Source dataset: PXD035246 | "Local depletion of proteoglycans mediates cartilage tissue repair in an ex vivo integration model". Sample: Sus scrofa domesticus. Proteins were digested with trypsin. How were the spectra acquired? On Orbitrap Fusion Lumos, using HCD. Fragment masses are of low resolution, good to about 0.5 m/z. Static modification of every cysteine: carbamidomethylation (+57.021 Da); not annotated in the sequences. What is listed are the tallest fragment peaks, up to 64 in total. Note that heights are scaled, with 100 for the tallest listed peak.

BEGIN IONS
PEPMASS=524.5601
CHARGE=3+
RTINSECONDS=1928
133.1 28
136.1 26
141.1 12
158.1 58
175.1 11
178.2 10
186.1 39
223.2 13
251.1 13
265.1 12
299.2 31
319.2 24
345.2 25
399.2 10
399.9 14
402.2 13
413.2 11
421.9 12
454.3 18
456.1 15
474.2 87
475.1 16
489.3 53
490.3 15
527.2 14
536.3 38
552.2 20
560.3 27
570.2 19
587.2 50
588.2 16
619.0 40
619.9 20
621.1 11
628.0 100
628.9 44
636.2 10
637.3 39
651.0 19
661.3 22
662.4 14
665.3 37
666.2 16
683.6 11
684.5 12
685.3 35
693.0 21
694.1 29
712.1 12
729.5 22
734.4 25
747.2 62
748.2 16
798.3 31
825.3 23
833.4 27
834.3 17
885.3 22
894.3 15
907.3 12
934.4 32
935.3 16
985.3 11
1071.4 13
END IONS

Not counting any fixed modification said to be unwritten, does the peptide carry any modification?
Yes. Mods: a heavy SILAC label on R12.

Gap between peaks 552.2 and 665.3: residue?
Subtraction gives 113.1, which matches the residue mass of leucine or isoleucine (L/I) (113.1).

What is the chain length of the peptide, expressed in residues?
12 residues.

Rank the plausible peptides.
LDHEGICCIECR[Label:13C(6)15N(4)] (prob. 99%)

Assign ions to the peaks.
474.2 [y3+] | 747.2 [y5+] | 587.2 [y4+] | 665.3 [b6+] | 685.3 [b11-H2O++] | 694.1 [b11++] | 345.2 [y2+] | 825.3 [b7+] | 552.2 [b5+] | 570.2 [y4-NH3+] | 454.3 [y6++] | 748.2 [y5+ isotope] | 475.1 [y3+ isotope] | 588.2 [y4+ isotope] | 666.2 [b6+ isotope] | 456.1 [y3-H2O+] | 907.3 [y6+] | 413.2 [b7++] | 985.3 [b8+]

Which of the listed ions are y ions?
y2, y3, y4, y5 and y6.